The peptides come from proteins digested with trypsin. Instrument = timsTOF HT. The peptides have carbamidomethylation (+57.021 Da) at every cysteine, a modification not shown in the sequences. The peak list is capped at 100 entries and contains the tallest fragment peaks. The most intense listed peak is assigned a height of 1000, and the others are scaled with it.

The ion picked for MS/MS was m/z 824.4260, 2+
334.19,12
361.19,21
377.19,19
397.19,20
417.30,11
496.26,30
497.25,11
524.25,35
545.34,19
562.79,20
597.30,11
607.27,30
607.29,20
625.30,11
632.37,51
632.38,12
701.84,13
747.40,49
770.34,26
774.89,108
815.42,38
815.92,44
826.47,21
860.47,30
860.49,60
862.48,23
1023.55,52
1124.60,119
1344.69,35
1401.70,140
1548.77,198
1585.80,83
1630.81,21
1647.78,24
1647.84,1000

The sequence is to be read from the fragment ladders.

Precursor at m/z 824.4260 and 2+, hence neutral mass 1646.837 Da.

For the y series, read from the C-terminus and start from water plus a proton (19.018):
y? 545.34: +526.32 = a gap that this step does not resolve
y? 632.37: +87.03 = S
y? 747.40: +115.03 = D
y? 860.49: +113.09 = L/I
y? 1023.55: +163.06 = Y
y? 1124.60: +101.05 = T
y? 1344.69: +220.09 = a gap that may be G + Y (this step gives no order)
y? 1401.70: +57.01 = G
y? 1548.77: +147.07 = F
From the final y ion to the full peptide (MH+): 99.07 = V

From a start of one proton (1.007), the b ions read from the N-terminal end:
b? 361.19: +360.18 = a gap that this step does not resolve
b? 524.25: +163.06 = Y
b? 625.30: +101.05 = T

Between the cleavages of b 361.19 and y 1344.69, by the precursor mass: 57.03 = G

Reading, N- to C-terminus: VFGGYTYLDS[526.32 Da] (unresolved stretches are given as masses). L stands for leucine or isoleucine, which have the same mass.

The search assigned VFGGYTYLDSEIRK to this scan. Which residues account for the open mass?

- EIRK: calculated 526.323, observed 526.32
Peptide mass: 1646.830 Da (calculated).

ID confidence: 0.99
Ion assignments: {"361.19": "b(4)+", "496.26": "a(5)+", "524.25": "b(5)+", "545.34": "y(4)+", "562.79": "y(9)++", "607.29": "b(6)-H2O+", "625.30": "b(6)+", "632.37": "y(5)+", "747.40": "y(6)+", "770.34": "b(7)-H2O+", "774.89": "y(13)++", "815.42": "precursor-H2O++", "815.92": "precursor-NH3++", "860.49": "y(7)+", "1023.55": "y(8)+", "1124.60": "y(9)+", "1344.69": "y(11)+", "1401.70": "y(12)+", "1548.77": "y(13)+", "1647.84": "precursor+"}